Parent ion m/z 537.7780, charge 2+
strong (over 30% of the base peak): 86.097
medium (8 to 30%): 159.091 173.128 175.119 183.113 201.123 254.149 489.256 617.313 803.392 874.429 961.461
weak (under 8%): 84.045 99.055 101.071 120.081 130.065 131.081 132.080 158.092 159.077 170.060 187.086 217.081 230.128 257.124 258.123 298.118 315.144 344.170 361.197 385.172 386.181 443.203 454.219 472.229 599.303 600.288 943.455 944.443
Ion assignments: imm. L/I at 86.097, y7 at 961.461, imm. W at 159.091, y4 at 617.313, b2-18 at 183.113, y6 at 874.429, y5 at 803.392, a2 at 173.128, y1 at 175.119, b2 at 201.123, y3 at 489.256, b3-18 at 254.149, y2 at 361.197, y4-17 at 600.288, int. AW at 258.123, int. AW-28 at 230.128, int. WQ at 315.144, imm. Q at 101.071, int. SA-28 at 131.081, y2-17 at 344.170, y1-17 at 158.092, y3-17 at 472.229, int. QQ at 257.124, y4-18 at 599.303, int. SA at 159.077, imm. Q-17 at 84.045, y7-17 at 944.443, y7-18 at 943.455, int. WQQ at 443.203, int. AWQ at 386.181
Proposed peptide: ISAWQQWR
Probability: 99%
Monoisotopic mass: 1073.5407 Da; Bonds covered: 7 of 7; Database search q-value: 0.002; Peptide ends: one end was not made by the enzyme; Stretches of unproven order: none

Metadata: Digestion was done with trypsin. Tandem mass spectra were obtained by HCD.